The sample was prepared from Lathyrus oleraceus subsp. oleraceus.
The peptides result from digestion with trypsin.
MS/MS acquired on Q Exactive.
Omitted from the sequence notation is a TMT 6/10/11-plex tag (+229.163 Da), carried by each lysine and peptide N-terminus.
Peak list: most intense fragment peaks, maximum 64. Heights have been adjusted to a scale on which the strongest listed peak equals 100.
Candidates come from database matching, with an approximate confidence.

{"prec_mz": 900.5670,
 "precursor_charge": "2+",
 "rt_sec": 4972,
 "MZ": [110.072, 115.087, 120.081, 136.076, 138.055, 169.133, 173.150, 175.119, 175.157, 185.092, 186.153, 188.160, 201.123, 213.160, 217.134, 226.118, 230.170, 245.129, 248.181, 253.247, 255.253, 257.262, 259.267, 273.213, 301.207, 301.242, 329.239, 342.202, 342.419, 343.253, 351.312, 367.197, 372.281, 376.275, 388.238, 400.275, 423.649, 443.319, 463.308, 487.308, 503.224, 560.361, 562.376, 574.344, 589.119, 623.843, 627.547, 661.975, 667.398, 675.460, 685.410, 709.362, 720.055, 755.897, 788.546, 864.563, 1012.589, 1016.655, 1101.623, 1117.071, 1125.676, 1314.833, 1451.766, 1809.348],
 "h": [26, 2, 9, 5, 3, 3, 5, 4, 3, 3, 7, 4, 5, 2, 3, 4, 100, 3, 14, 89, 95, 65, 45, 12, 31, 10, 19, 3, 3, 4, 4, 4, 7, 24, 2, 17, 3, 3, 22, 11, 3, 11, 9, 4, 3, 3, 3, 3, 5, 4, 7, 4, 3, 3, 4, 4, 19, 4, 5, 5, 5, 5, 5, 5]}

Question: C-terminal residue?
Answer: Residue: lysine (K).

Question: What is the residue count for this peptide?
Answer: 13 residues.

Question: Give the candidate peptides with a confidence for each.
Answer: AVSPTVLDLLVSK
Probability: 0.99

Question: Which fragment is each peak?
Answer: {"y1": 376.275, "y2": 463.308, "y3": 562.376, "y4": 675.460, "y5": 788.546, "y7": 1016.655, "b1": 301.207, "b2": 400.275, "b3": 487.308, "b5": 685.410, "b8": 1012.589, "b9": 1125.676, "b5-H2O": 667.398, "a1": 273.213, "a2": 372.281, "internal-LDL": 342.202, "cleaved tag": 230.170}

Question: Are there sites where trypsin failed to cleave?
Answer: No missed sites.

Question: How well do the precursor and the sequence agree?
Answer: We calculate m/z 900.5660, so the error is +1.1 ppm.

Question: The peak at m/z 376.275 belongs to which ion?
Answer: m/z 376.275 = y1; the last residue (K), charge 1+.